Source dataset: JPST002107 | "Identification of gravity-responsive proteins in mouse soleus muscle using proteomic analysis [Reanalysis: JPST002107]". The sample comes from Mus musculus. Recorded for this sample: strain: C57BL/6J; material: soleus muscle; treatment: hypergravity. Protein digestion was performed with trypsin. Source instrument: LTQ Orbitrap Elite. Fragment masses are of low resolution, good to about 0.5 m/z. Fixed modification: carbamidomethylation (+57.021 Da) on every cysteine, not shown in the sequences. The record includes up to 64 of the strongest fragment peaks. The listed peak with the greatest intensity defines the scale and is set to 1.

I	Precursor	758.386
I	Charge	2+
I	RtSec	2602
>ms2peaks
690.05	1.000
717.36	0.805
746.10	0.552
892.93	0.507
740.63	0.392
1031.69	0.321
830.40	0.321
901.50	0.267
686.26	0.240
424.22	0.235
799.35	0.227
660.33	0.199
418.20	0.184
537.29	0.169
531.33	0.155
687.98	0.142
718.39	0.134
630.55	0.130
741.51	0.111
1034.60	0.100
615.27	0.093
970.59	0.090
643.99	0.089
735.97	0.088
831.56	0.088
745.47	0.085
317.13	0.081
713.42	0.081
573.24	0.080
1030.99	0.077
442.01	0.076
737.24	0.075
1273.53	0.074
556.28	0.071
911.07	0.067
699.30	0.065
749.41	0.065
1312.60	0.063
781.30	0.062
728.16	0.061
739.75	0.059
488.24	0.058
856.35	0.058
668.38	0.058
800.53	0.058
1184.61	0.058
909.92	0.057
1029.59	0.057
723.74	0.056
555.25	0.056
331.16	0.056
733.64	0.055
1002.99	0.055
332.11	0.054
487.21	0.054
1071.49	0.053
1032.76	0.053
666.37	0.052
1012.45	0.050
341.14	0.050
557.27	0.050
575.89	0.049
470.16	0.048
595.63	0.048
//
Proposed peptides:
- KEPMEALNTAQGAR, less likely, 15%
- LEDQAEQDAVK[+43.0058]VK, less likely, 15%
- LEDQAEQDAVKVK[+43.0058], less likely, 10%
Annotation for the first candidate: 717.36 -> y7, 830.40 -> y8, 901.50 -> y9, 686.26 -> b6, 799.35 -> b7, 718.39 -> y7 isotope, 615.27 -> b5, 831.56 -> y8 isotope, 699.30 -> y7-H2O, 749.41 -> precursor-H2O++, 781.30 -> b7-H2O, 668.38 -> b6-H2O, 800.53 -> b7 isotope, 1012.45 -> y10-H2O